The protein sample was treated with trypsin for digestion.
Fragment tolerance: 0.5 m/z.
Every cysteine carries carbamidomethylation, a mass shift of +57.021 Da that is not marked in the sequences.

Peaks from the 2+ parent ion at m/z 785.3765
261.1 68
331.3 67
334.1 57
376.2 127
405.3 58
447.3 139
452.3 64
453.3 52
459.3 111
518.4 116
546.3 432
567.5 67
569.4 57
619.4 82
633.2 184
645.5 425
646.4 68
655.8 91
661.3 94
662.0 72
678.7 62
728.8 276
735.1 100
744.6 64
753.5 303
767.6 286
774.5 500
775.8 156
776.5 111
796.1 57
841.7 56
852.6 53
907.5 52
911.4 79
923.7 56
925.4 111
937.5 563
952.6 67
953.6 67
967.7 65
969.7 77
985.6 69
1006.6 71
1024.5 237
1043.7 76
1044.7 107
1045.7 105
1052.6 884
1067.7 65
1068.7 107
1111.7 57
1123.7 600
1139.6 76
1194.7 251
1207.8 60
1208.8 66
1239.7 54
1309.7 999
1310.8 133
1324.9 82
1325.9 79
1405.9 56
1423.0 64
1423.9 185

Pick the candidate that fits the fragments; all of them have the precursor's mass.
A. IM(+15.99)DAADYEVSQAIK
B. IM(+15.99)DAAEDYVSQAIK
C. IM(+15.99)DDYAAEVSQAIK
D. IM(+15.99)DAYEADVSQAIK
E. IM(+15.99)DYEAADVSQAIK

The answer is A.

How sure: 99%
Assignments: 261.1 = b2, 331.3 = y3, 376.2 = b3, 447.3 = b4, 459.3 = y4, 518.4 = b5, 546.3 = y5, 633.2 = b6, 645.5 = y6, 646.4 = y6 iso1, 728.8 = y13(2+), 774.5 = y7, 776.5 = parent-18(2+), 907.5 = b8-18, 925.4 = b8, 937.5 = y8, 1006.6 = b9-18, 1024.5 = b9, 1052.6 = y9, 1111.7 = b10, 1123.7 = y10, 1194.7 = y11, 1239.7 = b11, 1309.7 = y12, 1310.8 = y12 iso1, 1423.9 = b13